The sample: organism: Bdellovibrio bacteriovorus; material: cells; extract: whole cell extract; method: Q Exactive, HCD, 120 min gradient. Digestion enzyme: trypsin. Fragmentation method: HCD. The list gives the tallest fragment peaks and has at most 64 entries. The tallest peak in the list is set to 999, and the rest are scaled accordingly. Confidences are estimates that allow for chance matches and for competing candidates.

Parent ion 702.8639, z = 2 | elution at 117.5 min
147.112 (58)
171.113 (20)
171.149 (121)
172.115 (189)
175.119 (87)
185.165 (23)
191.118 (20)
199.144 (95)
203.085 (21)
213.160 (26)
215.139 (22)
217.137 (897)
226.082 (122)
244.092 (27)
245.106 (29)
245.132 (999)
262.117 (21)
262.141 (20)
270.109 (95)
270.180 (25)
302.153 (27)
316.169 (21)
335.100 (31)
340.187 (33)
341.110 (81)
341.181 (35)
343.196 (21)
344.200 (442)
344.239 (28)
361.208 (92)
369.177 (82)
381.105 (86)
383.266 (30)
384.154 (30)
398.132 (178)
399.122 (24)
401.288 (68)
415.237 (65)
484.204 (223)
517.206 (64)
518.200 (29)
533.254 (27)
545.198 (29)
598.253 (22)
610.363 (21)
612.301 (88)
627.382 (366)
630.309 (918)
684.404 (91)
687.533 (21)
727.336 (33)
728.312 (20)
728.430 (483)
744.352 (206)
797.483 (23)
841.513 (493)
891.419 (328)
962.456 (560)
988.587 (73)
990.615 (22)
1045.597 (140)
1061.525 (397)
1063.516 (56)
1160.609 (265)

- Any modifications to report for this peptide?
  No, nothing to report.

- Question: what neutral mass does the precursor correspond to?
  A neutral mass of 1403.713 Da follows from (m/z − 1.00728) × 2.

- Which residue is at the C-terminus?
  Lysine, K.

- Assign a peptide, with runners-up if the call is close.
  MLVVAFNPGDVDK
Match confidence: secure, 99%

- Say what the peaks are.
  147.112 = y1, 171.113 = int VA, 171.149 = int VV-CO, 185.165 = int LV-CO, 199.144 = int VV, 213.160 = int LV, 217.137 = a2, 245.132 = b2, 262.117 = int FN, 262.141 = y2, 270.109 = int PGD, 270.180 = int VVA, 343.196 = y3-H2O, 344.200 = b3, 361.208 = y3, 369.177 = int PGDV, 383.266 = int LVVA, 384.154 = int NPGD, 484.204 = int PGDVD, 533.254 = y5, 612.301 = y6-H2O, 630.309 = y6, 744.352 = y7, 891.419 = y8, 962.456 = y9, 1061.525 = y10